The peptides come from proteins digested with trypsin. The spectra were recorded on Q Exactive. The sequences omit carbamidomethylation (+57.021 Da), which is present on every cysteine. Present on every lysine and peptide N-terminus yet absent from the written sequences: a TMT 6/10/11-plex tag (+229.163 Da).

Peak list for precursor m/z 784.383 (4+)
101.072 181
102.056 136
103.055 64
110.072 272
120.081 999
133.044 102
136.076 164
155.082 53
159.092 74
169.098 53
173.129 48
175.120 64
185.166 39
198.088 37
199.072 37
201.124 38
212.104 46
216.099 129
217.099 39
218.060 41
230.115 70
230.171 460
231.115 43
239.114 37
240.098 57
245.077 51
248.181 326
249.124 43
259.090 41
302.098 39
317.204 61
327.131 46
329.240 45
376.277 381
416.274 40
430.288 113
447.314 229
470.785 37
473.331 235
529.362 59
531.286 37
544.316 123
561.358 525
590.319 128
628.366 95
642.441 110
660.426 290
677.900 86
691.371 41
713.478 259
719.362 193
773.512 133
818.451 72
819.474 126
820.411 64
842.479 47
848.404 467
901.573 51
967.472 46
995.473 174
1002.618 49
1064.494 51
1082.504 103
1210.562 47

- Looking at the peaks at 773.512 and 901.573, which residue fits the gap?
  The interval measures 128.061 and matches glutamine (Q), residue mass 128.059.

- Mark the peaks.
  376.277: y1 +K, 447.314: y2 +A, 561.358: y3 +N, 660.426: y4 +V, 773.512: y5 +L, 901.573: y6 +Q, 1002.618: y7 +T, 317.204: b1 +S, 430.288: b2 +I, 590.319: b3 +C, 719.362: b4 +E, 848.404: b5 +E, 995.473: b6 +F, 1082.504: b7 +S, 1210.562: b8 +Q, 1064.494: b7-H2O, 691.371: a4, 820.411: a5, 198.088: internal-SQ-H2O, 212.104: internal-TQ-H2O, 216.099: internal-SQ, 218.060: internal-GC, 230.115: internal-TQ, 231.115: internal-FT-H2O, 245.077: internal-DE, 249.124: internal-FT, 302.098: internal-ADD, 101.072: imm(Q), 102.056: imm(E), 120.081: imm(F), 133.044: imm(C(cam)), 230.171: cleaved tag

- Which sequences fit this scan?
  SICEEFSQQADDEGCFTQLVNAK (confidence 0.90)

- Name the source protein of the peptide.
  Pregnancy zone protein (LOC506828, F1MJK3), residues 281 to 303.

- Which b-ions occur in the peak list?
  b1, b2, b3, b4, b5, b6, b7 and b8.

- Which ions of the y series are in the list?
  y1, y2, y3, y4, y5, y6 and y7.